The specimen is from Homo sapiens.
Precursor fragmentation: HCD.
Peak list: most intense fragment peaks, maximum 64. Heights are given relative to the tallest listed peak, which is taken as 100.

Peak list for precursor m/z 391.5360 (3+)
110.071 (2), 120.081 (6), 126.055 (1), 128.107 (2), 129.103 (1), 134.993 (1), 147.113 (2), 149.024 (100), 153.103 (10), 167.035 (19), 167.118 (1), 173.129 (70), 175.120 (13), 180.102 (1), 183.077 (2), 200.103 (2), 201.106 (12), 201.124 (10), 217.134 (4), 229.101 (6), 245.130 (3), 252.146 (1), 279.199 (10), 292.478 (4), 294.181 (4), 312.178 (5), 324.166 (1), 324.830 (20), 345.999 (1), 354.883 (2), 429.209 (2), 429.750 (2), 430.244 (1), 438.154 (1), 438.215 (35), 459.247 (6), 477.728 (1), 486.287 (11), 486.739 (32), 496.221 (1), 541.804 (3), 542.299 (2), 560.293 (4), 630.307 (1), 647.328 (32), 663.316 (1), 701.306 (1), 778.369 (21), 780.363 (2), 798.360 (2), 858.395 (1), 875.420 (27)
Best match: SLPPMSTFHR
Assignment confidence: high
Modified residues: none
Molecular formula: C52H81N15O14S
Intensity explained: 62%
Cleavages seen: 8 of 9
Source protein: Transcription factor 4 (TCF4, P15884)
Location: 276-285
Observed mass: 1171.586 Da
Fragment assignments: 110.071 -> immonium H, 120.081 -> immonium F, 173.129 -> a2, 175.120 -> y1, 201.106 -> int. PM-CO, 201.124 -> b2, 229.101 -> int. PM, 292.478 -> y7+++, 312.178 -> y2, 324.166 -> y5++, 324.830 -> y8+++, 429.209 -> y7-H2O++, 438.215 -> y7++, 459.247 -> y3, 477.728 -> y8-H2O++, 486.739 -> y8++, 560.293 -> y4, 630.307 -> y5-NH3, 647.328 -> y5, 701.306 -> int. PMSTFH, 778.369 -> y6, 858.395 -> y7-NH3, 875.420 -> y7